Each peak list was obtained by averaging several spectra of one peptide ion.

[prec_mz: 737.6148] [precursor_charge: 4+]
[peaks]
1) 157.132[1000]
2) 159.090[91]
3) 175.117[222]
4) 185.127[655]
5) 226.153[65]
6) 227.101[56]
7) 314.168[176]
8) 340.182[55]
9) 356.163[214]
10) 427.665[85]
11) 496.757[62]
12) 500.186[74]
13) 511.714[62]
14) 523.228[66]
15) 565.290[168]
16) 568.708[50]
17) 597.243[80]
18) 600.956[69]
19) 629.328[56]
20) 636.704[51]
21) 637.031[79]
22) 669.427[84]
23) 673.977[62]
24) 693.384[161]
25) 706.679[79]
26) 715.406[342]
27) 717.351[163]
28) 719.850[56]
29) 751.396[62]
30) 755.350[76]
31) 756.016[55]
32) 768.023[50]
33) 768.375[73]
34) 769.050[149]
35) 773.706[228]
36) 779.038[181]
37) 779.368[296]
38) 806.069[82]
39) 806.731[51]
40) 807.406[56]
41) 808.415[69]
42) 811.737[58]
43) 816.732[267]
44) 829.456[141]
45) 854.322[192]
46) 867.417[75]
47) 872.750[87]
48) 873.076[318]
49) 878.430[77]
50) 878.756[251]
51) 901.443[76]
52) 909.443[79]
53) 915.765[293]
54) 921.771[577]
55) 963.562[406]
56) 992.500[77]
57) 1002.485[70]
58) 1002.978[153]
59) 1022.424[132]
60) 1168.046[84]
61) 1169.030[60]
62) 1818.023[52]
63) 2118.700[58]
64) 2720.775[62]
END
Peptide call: ALEW(+15.99)LADIWWDDK(+15.99)K(+15.99)HYNPSLKDR
Chance of being right: 30%
Competing matches: ALEWLADIW(+15.99)WDDK(+15.99)K(+15.99)HYNPSLKDR, probability 25%; ALEWLADIWW(+15.99)DDK(+15.99)K(+15.99)HYNPSLKDR, probability 25%; ALEWLADIWWDDK(+15.99)K(+15.99)H(+15.99)YNPSLKDR, probability 5%
Ion assignments (first sequence): 157.13: a2, 159.09: immonium W, 175.12: y1, 185.13: b2, 314.17: b3, 496.76: y8^2, 565.29: y9^2, 629.33: b5, 715.41: y6, 719.85: y22^4, 773.71: y18^3, 829.46: y7, 878.76: y20^3, 921.77: y21^3, 992.50: y8

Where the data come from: Fragmented using HCD.